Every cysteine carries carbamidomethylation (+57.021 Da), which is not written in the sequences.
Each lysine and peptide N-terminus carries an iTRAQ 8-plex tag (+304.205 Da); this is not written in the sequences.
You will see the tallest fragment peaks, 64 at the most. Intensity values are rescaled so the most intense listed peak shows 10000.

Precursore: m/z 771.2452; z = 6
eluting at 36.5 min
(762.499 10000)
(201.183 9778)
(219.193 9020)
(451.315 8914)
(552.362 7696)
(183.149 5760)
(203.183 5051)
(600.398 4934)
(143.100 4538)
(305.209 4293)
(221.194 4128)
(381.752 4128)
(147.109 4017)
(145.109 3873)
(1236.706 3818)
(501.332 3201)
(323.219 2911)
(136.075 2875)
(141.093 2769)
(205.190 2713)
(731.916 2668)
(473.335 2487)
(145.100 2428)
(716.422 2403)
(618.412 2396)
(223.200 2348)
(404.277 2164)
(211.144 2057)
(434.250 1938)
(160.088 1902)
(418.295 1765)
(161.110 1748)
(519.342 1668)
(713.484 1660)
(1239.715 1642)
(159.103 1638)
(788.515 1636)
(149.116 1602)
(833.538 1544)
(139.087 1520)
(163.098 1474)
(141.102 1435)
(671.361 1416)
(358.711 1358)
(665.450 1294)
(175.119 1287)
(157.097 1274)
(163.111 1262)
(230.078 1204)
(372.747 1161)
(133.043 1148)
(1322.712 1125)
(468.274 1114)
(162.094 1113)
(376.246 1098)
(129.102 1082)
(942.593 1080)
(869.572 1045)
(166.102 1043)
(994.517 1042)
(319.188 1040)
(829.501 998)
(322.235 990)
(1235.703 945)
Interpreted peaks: y1 451.315, y2 552.362, y3 665.450, y4 762.499, y4++ 381.752, y5 833.538, b2 519.342, b3 618.412, b5 788.515, y4-H2O++ 372.747, b2-H2O 501.332, b3-H2O 600.398, b4-H2O 713.484, b6-H2O 869.572, internal DPAK 716.422, internal PAKDL 829.501, internal PAKDLI 942.593, Imm-C(cam) 133.043, Imm-Y 136.075, intact tag 305.209
Candidate: TIVLGVNDNEYDPAKDLIVSNASCTTNCLAPITK isolated at M+3
Confidence in the match: 25%
Alternative assignments: TIVLGVNDNEYDPAKDLIVSNASCTTN[Deamidated]CLAPITK isolated at M+2 (confidence 10%); TIVLGVNDN[Deamidated]EYDPAKDLIVSNASCTTNCLAPITK isolated at M+2 (confidence 10%); TIVLGVN[Deamidated]DNEYDPAKDLIVSNASCTTNCLAPITK isolated at M+2 (confidence 10%)
Measured neutral mass: 4621.428 Da (M+3 peak)

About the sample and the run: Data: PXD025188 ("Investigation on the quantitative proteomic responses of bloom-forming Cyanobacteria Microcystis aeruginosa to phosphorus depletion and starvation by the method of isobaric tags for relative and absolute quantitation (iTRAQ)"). Species: Microcystis aeruginosa. The peptides result from digestion with trypsin. Acquired on Q Exactive HF with HCD.